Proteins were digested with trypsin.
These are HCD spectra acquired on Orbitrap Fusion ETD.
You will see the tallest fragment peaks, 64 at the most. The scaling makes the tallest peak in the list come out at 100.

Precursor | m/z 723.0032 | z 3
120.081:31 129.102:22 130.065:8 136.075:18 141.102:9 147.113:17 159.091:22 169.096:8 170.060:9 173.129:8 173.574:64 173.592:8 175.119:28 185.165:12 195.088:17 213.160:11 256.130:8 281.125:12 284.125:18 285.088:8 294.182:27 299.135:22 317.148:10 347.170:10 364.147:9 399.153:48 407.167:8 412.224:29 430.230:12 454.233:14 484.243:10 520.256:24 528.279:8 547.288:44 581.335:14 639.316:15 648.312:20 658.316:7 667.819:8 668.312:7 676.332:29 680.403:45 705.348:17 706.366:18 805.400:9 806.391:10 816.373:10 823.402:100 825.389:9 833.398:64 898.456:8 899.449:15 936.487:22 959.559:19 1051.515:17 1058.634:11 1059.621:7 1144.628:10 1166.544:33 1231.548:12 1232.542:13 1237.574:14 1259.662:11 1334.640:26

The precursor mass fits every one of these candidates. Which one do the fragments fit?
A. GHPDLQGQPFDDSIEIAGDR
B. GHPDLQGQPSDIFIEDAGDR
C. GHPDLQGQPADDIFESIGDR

C: GHPDLQGQPADDIFESIGDR. Per candidate, the matched b and y ions number 10 for A, 10 for B and 17 for C.

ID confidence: 99%
Identified fragments: 120.081 [imm. F], 175.119 [y1], 195.088 [b2], 284.125 [internal PAD], 347.170 [y3], 399.153 [internal PADD], 407.167 [b4], 454.233 [internal PDLQ], 520.256 [b5], 547.288 [y5], 639.316 [internal PDLQGQ], 648.312 [b6], 658.316 [y6-H2O], 667.819 [y12^2], 676.332 [y6], 805.400 [a8], 816.373 [b8-NH3], 823.402 [y7], 833.398 [b8], 936.487 [y8], 1051.515 [y9], 1166.544 [y10], 1231.548 [b12], 1232.542 [b12+i], 1237.574 [y11], 1334.640 [y12]